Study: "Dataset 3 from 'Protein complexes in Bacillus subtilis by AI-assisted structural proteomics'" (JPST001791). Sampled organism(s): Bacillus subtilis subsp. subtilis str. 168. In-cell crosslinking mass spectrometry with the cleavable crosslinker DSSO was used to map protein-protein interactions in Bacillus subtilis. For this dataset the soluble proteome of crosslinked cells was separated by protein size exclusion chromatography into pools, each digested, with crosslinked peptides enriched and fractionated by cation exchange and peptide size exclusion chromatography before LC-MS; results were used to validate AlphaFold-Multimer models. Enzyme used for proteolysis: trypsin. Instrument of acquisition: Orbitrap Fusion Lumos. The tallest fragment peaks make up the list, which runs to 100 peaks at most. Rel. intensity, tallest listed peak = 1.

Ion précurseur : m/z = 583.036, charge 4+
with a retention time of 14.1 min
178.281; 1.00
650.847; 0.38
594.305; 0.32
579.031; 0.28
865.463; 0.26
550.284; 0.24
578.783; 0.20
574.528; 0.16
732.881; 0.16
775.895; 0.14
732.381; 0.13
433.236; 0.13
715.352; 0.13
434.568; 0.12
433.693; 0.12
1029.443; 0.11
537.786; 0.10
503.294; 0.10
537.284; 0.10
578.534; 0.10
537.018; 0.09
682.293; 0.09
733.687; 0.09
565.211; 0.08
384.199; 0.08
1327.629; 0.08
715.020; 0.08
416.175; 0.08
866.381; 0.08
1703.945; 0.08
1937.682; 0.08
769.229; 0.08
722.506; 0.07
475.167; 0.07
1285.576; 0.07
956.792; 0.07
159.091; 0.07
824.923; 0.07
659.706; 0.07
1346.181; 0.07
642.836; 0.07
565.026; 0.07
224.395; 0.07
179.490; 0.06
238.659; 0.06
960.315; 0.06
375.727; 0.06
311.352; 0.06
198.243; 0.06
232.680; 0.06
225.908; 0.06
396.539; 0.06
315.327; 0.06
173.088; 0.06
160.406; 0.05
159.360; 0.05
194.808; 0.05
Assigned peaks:
503.294,y(5)+
865.463,y(8)+ +PHQ
433.236,y(8)++
537.284,y(10)++ +AH
594.305,y(11)++ +N
396.539,y(11)+++
650.847,y(12)++ +L
732.381,y(13)++ +Y
775.895,y(14)++ +S
715.020,y(20)+++
682.293,b(6)+
866.381,b(8)+ +PS
433.693,b(8)++
1029.443,b(9)+ +Y
578.534,parent-H2O++++
578.783,parent-NH3++++
159.091,immonium W
537.786,y(10)++ isotope
579.031,parent-NH3++++ isotope
715.352,y(20)+++ isotope
732.881,y(13)++ isotope
Candidates:
#1 WATHGEPSYLNAHPHQSALGR | 99%
Mods: none
Formula: C103H149N33O30
Theoretical neutral mass: 2328.1148 Da
Intensity explained: 46%
Cleavages seen: 9 of 20
Protein match: Glutamine--fructose-6-phosphate aminotransferase [isomerizing] (glmS, P0CI73)
Species: Bacillus subtilis